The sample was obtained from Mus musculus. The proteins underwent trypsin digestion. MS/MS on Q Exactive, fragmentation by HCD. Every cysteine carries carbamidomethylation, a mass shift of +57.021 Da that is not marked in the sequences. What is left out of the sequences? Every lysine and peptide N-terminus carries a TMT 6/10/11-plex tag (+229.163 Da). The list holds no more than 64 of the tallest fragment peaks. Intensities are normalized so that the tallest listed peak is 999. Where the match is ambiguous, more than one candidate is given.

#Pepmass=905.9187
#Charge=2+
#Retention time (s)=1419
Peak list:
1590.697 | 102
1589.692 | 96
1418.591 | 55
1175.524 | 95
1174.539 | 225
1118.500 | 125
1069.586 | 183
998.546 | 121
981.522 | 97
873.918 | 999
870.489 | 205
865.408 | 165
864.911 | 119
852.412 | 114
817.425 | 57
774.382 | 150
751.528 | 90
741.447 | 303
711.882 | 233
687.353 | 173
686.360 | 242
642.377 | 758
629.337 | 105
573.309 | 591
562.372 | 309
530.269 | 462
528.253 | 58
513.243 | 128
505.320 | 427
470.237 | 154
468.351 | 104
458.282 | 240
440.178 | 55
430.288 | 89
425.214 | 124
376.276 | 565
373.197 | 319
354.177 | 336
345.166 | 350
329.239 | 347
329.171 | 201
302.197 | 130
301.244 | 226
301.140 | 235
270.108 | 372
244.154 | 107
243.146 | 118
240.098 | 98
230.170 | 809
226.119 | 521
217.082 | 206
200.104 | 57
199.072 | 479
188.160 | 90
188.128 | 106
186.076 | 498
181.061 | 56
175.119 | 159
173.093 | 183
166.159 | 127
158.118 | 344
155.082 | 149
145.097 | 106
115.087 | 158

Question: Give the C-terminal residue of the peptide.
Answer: Arginine, R.

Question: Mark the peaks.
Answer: 175.119 is y1; 230.170 is tag ion; 301.244 is a1; 329.239 is b1; 430.288 is a2; 458.282 is b2; 513.243 is y6-NH3; 530.269 is y6; 573.309 is b3; 629.337 is y7; 687.353 is b4; 774.382 is b5; 873.918 is p-CH4SO²⁺; 1118.500 is b8-CH4SO; 1418.591 is y14-CH4SO

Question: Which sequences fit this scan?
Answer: VEDNSCTM[+15.9949]VPGGGSR, 99%